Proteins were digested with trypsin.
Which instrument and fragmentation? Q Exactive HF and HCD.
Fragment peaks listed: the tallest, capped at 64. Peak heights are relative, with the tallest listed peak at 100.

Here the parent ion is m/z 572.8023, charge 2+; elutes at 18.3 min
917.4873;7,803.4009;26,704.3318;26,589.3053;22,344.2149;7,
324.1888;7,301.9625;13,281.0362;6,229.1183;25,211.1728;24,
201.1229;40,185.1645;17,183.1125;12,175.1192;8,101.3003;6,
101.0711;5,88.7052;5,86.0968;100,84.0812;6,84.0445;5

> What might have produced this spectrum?
EVIVDQTGQR
Conf.: almost certain

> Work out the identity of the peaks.
immonium E-H2O (84.04) | immonium L/I (86.10) | immonium Q (101.07) | y1 (175.12) | a2 (201.12) | b2 (229.12) | b3-H2O (324.19) | y5 (589.31) | y6 (704.33) | y7 (803.40)

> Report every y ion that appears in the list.
y1, y5, y6 and y7.

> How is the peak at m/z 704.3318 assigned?
You are looking at y6 at m/z 704.3318, which corresponds to the last 6 residues (DQTGQR), charge 1+.

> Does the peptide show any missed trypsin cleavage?
No missed cleavages.